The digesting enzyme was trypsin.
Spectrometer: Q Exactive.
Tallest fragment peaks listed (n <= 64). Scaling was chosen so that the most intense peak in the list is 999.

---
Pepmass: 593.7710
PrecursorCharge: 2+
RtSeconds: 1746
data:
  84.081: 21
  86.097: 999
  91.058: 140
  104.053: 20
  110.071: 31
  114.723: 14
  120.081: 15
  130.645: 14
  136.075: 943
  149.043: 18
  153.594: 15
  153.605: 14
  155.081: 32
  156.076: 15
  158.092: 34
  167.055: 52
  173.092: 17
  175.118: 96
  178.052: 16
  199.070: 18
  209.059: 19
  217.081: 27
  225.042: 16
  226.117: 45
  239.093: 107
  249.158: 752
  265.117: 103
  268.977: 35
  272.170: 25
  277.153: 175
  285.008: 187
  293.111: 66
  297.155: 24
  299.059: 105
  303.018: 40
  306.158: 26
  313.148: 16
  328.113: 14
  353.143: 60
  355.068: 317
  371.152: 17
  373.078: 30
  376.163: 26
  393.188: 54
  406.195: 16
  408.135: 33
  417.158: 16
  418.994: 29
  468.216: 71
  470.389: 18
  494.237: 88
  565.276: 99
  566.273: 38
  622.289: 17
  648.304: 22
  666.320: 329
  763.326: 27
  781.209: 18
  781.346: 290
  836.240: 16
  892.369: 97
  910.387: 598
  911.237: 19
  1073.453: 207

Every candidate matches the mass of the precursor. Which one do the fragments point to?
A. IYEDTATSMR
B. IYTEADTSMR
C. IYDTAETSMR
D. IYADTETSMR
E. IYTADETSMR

Best fit: A
b and y ions with a match: 11 for A, 7 for B, 7 for C, 7 for D and 7 for E.

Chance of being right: 99%
Fragment ions:
86.097 → imm. L/I
104.053 → imm. M
136.075 → imm. Y
155.081 → internal TA-H2O
158.092 → y1-NH3
173.092 → internal TA
175.118 → y1
199.070 → internal DT-H2O
217.081 → internal DT
249.158 → a2
265.117 → internal YE-CO
277.153 → b2
293.111 → internal YE
306.158 → y2
376.163 → y3-NH3
393.188 → y3
406.195 → b3
408.135 → internal YED
417.158 → internal EDTA
494.237 → y4
565.276 → y5
648.304 → y6-H2O
666.320 → y6
781.346 → y7
910.387 → y8
1073.453 → y9